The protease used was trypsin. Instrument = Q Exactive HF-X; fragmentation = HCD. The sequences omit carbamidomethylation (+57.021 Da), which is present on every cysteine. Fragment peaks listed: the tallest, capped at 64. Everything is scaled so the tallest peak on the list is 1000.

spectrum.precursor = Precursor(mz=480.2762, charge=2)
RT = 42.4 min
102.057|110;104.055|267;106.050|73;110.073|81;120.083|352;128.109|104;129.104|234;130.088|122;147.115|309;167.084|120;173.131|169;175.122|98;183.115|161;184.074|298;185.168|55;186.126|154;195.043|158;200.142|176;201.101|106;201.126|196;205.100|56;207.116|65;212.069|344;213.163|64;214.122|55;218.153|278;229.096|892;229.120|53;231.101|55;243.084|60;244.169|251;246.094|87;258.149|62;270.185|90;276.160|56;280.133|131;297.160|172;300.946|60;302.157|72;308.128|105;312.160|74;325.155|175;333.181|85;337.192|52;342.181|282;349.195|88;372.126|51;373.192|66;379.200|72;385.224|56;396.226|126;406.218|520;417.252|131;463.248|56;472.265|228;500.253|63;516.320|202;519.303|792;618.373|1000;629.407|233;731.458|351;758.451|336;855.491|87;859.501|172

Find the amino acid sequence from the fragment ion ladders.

The precursor ion at m/z 480.2762 carries charge 2+, so its neutral mass is 958.538 Da.

y fragments, read from the C-terminus, starting with one water and one proton (19.018):
y1 147.115: +128.097 = K
y2 218.153: +71.038 = A
y3 349.195: +131.042 = M
y4 406.218: +57.023 = G
y5 519.303: +113.085 = L/I
y6 618.373: +99.070 = V
y7 731.458: +113.085 = L/I
Intact peptide (MH+) less the final y ion: 228.09 = a gap that may be M + P, or N + N (this step gives no order)

b ions, from the N-terminus, starting at a proton (1.007):
b2 229.096: +228.089 = a gap that may be M + P, or N + N (this step gives no order)
b3 342.181: +113.085 = L/I

These steps get as far as (228.089 Da)LVLGMAK, leaving the gaps open. L is written for L/I.

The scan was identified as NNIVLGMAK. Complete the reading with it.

NN accounts for the 228.089 gap (calc. 228.086).
Its calculated mass is 958.527 Da, and the precursor gives 958.538.

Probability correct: 99%
Assignments: 618.373 y6, 229.096 b2, 519.303 y5, 406.218 y4, 731.458 y7, 212.069 b2-NH3, 147.115 y1, 342.181 b3, 218.153 y2, 104.055 imm(M), 129.104 y1-H2O, 201.126 y2-NH3, 200.142 y2-H2O, 325.155 b3-NH3, 130.088 y1-NH3, 201.101 a2, 270.185 internal VLG, 349.195 y3, 302.157 internal LGM, 213.163 internal IV, 185.168 internal IV-CO